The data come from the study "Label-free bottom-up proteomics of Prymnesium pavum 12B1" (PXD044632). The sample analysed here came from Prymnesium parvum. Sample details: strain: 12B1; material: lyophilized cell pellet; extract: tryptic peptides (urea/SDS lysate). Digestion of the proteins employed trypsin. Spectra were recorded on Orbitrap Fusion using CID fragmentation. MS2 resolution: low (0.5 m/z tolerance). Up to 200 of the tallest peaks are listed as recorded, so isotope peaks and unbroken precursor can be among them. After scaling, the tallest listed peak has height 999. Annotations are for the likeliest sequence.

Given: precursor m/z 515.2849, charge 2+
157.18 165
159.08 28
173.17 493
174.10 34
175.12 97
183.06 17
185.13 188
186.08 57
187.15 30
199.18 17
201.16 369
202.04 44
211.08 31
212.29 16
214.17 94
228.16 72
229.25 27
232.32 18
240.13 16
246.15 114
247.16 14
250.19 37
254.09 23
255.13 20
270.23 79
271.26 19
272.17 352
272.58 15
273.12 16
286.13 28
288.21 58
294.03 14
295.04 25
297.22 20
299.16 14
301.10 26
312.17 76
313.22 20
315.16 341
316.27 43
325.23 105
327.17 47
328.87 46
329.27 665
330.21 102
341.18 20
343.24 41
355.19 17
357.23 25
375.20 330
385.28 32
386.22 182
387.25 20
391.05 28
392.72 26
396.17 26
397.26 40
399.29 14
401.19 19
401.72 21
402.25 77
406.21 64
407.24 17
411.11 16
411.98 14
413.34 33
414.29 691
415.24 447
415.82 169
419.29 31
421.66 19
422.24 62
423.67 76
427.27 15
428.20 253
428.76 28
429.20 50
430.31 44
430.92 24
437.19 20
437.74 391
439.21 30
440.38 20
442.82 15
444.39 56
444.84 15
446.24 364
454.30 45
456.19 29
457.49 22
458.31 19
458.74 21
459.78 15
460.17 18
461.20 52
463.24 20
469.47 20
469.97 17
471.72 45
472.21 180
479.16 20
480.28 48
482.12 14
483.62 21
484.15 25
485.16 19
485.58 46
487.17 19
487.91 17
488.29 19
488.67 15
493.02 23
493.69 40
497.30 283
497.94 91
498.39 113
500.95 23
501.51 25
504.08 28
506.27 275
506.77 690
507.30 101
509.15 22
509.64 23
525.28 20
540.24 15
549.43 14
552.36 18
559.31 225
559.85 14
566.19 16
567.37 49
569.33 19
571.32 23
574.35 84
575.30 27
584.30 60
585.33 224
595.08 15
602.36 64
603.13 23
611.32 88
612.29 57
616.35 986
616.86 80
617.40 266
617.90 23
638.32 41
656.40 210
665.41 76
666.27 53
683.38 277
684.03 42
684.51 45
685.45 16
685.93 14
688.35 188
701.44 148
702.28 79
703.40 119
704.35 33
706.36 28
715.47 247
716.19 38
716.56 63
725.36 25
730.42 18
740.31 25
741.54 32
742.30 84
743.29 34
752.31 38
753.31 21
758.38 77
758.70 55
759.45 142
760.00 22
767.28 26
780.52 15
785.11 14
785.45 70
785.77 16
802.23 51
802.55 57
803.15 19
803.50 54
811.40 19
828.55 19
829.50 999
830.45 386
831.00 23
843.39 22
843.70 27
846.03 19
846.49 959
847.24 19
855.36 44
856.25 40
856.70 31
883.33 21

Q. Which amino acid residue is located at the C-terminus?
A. R (arginine).

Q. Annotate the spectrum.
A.
y1: 175.12
y2: 272.17
y3: 329.27
y4: 428.20
y6: 616.35
y7: 715.47
y8: 829.50
b2: 201.16
b3: 315.16
b4: 414.29
b6: 602.36
b7: 701.44
b8: 758.38
y1-H2O: 157.18
b3-H2O: 297.22
b4-NH3: 397.26
b6-H2O: 584.30
b6-NH3: 585.33
b7-H2O: 683.38
a2: 173.17
a4: 386.22
a6: 574.35
b5-H2O or y5-H2O: 497.30
precursor-H2O 2+: 506.77
b7 M+1: 702.28
y8 M+1: 830.45

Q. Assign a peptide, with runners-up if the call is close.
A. SINVTSVGPR - firm

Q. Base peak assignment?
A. The annotation at m/z 829.50 is y8, which stands for the last 8 residues (NVTSVGPR), charge 1+.